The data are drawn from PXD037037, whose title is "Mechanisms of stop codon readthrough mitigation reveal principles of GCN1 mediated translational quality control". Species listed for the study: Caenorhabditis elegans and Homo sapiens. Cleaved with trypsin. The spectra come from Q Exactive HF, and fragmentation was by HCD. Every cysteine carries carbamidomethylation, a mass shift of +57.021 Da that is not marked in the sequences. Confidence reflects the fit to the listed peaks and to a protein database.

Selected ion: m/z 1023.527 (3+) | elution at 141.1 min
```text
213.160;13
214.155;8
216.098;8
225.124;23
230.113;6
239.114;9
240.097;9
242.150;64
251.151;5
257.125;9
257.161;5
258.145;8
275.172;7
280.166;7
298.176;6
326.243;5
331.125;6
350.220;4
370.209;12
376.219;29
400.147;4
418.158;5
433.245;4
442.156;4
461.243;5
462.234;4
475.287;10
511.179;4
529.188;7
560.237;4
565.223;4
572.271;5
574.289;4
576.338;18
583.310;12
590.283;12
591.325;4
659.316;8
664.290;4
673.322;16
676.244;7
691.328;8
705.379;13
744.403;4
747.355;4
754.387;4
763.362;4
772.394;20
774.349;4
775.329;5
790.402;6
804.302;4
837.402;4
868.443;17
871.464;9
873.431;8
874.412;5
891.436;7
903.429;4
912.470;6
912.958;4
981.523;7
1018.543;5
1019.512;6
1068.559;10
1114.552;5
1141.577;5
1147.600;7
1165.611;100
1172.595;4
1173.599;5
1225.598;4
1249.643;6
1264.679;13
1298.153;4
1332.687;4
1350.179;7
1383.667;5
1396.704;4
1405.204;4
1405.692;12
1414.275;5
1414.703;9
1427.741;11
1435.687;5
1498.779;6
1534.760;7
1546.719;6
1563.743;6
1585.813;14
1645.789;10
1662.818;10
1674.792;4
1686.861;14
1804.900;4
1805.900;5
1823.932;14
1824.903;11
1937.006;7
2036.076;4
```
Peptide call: IQQSDSQFVVLHTSAYVPSLYETVTQK
Confidence: 99%
Molecular formula: C138H214N34O45 | Share of listed intensity explained: 67% | Source protein: Dolichyl-diphosphooligosaccharide--protein glycosyltransferase subunit 1 (ribo-1, Q9GZH4) | Residues: 127-153 | Organism: Caenorhabditis elegans | Precursor neutral mass: 3067.559 Da | Stretches of unproven order: I1-Q2, S4-D5, S6-V9, Q26-K27
Peak identities:
213.160,int(VL)
214.155,a2
216.098,int(QS)
225.124,b2-NH3
230.113,int(TQ)
239.114,int(HT)
242.150,b2
251.151,int(LH)
257.125,int(QQ)
257.161,y2-H2O
258.145,y2-NH3
275.172,y2
280.166,int(PSL-H2O)
298.176,int(PSL)
331.125,int(QSD)
350.220,int(VLH)
370.209,b3
376.219,y3
418.158,int(QSDS)
461.243,int(PSLY)
462.234,int(SQFV)
475.287,y4
572.271,b5
576.338,y5
583.310,y10^2
590.283,int(PSLYE)
691.328,int(PSLYET)
705.379,y6
868.443,y7
912.470,y16^2
981.523,y8
1018.543,y18^2
1068.559,y9
1114.552,b10-H2O
1147.600,y10-H2O
1165.611,y10
1173.599,b21-H2O^2
1264.679,y11
1298.153,y23-NH3^2
1350.179,y24^2
1405.204,y25-H2O^2
1405.692,y25-NH3^2
1427.741,y12
1498.779,y13
1585.813,y14
1686.861,y15
1804.900,b16
1805.900,y16-H2O
1823.932,y16
1937.006,y17
2036.076,y18